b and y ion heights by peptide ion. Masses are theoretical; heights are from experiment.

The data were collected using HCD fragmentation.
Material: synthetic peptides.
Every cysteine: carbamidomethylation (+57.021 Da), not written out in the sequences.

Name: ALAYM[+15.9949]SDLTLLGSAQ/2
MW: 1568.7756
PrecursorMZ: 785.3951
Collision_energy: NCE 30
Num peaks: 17
147.076 100 y1
185.128 13 b2
218.114 53 y2
256.166 10 b3
305.146 8 y3
362.167 23 y4
419.229 3 b4
475.251 18 y5
566.264 5 b5
588.335 6 y6
653.296 2 b6
689.383 2 y7
768.323 7 b7
881.407 8 b8
982.455 15 b9
1095.539 12 b10
1208.623 3 b11

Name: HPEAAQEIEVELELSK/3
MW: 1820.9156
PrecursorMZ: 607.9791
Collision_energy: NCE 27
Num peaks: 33
147.113 4 y1
234.145 10 y2
235.119 6 b2
253.622 2 b5^2
317.651 12 b6^2
347.229 10 y3
359.703 1 y6^2
364.162 1 b3
382.172 30 b7^2
409.237 6 y7^2
435.199 4 b4
438.714 13 b8^2
473.758 1 y8^2
476.271 13 y4
503.235 13 b9^2
506.236 20 b5
530.300 4 y9^2
552.770 5 b10^2
589.356 22 y5
617.291 6 b11^2
634.294 27 b6
673.833 2 b12^2
718.398 43 y6
738.354 1 b13^2
763.337 100 b7
817.467 52 y7
876.421 18 b8
946.509 71 y8
1005.464 20 b9
1059.593 10 y9
1104.532 2 b10
1188.636 4 y10
1233.575 2 b11

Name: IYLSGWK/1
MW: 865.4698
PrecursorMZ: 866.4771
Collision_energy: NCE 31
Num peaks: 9
147.113 8 y1
277.155 31 b2
333.192 42 y2
390.214 63 y3
477.246 100 y4
534.292 15 b5
590.330 67 y5
720.372 31 b6
753.393 28 y6

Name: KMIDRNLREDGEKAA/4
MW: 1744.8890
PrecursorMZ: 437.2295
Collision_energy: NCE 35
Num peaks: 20
161.092 46 y2
260.143 3 b2
289.187 11 y3
386.213 17 b9^3
420.221 14 y11^3
424.556 7 b10^3
438.215 15 y8^2
458.564 6 y12^3
475.251 27 y5
486.577 9 b12^3
494.757 3 y9^2
496.258 38 y13^3
529.275 9 b13^3
539.939 100 y14^3
551.778 3 y10^2
552.954 4 b14^3
590.278 6 y6
636.330 6 b10^2
664.841 10 b11^2
729.362 63 b12^2

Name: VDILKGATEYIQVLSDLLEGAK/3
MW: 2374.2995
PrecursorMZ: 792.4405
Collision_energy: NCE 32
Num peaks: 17
147.113 20 y1
275.171 17 y3
328.187 12 b3
404.214 14 y4
517.298 9 y5
630.382 15 y6
666.364 10 b12^2
697.424 13 b7
745.409 15 y7
832.441 98 y8
927.515 39 b9
945.525 100 y9
1044.594 40 y10
1090.578 62 b10
1172.652 26 y11
1203.662 19 b11
1331.721 18 b12

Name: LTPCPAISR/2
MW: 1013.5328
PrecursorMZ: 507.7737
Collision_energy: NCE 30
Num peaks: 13
175.119 4 y1
215.139 18 b2
262.151 1 y2
272.166 3 y5^2
352.181 8 y6^2
375.235 1 y3
400.708 93 y7^2
446.272 2 y4
451.232 4 y8^2
543.325 100 y5
703.356 13 y6
800.408 77 y7
901.456 1 y8

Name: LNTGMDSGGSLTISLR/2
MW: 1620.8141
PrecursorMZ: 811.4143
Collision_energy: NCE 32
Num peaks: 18
175.119 41 y1
228.134 38 b2
288.203 95 y2
329.182 10 b3
375.235 33 y3
386.203 4 b4
488.319 13 y4
589.367 24 y5
697.851 4 y14^2
702.451 12 y6
789.483 15 y7
846.504 28 y8
903.526 65 y9
990.558 83 y10
1105.585 100 y11
1236.625 31 y12
1293.647 56 y13
1394.694 35 y14

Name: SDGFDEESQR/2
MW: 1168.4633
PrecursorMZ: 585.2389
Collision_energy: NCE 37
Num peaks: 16
175.119 22 y1
203.066 53 b2
260.088 42 b3
303.178 7 y2
382.164 1 y6^2
390.210 38 y3
407.156 1 b4
455.699 1 y7^2
484.209 1 y8^2
519.252 40 y4
522.183 1 b5
648.295 59 y5
763.322 100 y6
910.390 14 y7
967.412 36 y8
1082.438 2 y9

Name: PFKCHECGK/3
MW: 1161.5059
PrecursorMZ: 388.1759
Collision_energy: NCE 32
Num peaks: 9
147.113 100 y1
204.134 46 y2
245.128 18 b2
315.637 16 y5^2
364.165 62 y3
459.700 26 y7^2
493.208 32 y4
630.266 20 y5
790.297 58 y6